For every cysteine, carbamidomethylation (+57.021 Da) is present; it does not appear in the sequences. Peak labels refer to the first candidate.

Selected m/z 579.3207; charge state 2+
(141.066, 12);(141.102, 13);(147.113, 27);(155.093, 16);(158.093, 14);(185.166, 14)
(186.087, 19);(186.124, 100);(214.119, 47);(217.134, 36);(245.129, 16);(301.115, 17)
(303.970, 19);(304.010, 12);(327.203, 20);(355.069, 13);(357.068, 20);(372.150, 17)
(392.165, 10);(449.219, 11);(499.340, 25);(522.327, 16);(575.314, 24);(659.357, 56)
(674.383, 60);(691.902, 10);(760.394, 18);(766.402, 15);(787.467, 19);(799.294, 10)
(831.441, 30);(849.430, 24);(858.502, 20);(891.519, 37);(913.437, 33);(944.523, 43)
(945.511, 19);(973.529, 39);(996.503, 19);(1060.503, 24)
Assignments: y1 = 147.11, a2 = 186.12, b2 = 214.12, b3 = 327.20, y4 = 449.22, y6 = 659.36, y7 = 760.39, y8 = 831.44, y9 = 944.52
What it could be:
1. NVLATPIMNGK: confident
Mods: none
Molecular formula: C50H88N14O15S
Mass error: -0.5 ppm
Matched intensity: 35%
Neutral mass: 1156.627 Da
Another precursor seems to contribute: NADAIVAEVTR, charge 2, m/z 579.81; its peaks: b2 = 186.09, b3 = 301.12, b4 = 372.15, y5 = 575.31, y6 = 674.38, y7 = 787.47, y8 = 858.50, y9 = 973.53

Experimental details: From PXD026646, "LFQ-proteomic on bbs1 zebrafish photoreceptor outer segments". Taxonomy: Danio rerio. Study of the role of Bbs1/BBSome in zebrafish photoreceptor outer segment protein composition. Outer segments were mechanically isolated and sucrose-gradient enriched from adult (5 month) zygotic bbs1 mutants and wild-type sibling controls (4 pooled samples each) and analysed by label-free quantitative proteomics. Outer segments isolated from dissected retinae, sucrose gradient enrichment, iST kit digestion (trypsin), iRT spike-in; nanoLC C18 (M-Class) on Q Exactive HF-X, DDA top20 HCD, label-free quantification. Conditions of this sample: material: photoreceptor outer segments (retina); genotype: bbs1 knockout; time: adult, 5 months; extract: sucrose gradient enriched outer segments. enzyme=trypsin. Fragmentation by HCD.